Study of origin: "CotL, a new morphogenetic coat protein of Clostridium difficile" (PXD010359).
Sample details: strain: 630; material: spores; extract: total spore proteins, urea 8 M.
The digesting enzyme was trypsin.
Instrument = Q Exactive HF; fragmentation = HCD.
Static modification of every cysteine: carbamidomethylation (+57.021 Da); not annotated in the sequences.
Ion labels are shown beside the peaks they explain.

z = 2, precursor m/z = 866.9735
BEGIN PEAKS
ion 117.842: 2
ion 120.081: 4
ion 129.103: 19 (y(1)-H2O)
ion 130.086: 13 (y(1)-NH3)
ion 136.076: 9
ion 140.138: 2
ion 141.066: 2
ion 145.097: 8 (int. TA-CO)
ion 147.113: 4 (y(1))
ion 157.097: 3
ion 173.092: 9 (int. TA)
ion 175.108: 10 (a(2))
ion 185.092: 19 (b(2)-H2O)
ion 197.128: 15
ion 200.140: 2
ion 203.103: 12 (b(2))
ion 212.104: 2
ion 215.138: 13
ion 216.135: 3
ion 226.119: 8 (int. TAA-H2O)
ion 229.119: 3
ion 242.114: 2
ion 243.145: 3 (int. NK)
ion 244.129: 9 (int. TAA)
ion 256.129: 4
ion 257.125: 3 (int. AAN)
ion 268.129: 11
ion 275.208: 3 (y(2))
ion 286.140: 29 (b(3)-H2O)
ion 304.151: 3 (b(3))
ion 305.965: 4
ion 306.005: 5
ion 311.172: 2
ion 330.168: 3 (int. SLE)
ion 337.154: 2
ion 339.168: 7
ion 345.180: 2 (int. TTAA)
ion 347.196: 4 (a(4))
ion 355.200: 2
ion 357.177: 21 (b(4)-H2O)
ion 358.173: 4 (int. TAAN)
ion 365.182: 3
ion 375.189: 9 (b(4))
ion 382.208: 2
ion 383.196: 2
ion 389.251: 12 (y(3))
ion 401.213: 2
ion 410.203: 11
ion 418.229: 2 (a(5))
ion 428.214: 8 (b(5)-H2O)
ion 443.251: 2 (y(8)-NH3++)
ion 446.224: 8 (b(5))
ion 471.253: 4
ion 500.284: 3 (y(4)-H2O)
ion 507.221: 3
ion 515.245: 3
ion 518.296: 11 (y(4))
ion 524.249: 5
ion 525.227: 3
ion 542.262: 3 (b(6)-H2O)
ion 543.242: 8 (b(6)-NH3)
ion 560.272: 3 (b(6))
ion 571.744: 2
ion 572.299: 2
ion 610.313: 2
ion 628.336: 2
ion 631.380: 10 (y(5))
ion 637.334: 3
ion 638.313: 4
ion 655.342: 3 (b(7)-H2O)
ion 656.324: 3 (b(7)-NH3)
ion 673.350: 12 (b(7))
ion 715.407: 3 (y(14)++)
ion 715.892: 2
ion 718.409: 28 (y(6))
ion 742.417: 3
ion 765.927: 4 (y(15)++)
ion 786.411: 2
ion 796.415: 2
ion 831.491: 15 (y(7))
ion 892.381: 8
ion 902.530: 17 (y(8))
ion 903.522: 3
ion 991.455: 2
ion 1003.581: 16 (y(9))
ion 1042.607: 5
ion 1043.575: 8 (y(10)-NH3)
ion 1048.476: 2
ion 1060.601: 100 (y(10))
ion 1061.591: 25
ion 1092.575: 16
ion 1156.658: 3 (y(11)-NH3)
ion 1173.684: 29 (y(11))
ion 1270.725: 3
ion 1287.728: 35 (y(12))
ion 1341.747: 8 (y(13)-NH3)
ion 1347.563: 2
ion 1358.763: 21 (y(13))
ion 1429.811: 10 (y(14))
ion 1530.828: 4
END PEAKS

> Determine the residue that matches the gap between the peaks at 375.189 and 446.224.
Gap: 71.035 | Match: alanine (A) | Residue mass: 71.037

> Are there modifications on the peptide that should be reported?
No.

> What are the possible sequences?
1. TTTAANLGTALSLENKK, 0.99

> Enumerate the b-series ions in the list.
b2, b3, b4, b5, b6 and b7.

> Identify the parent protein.
Septum site-determining protein MinD (minD, Q18B12), residues 17 to 33.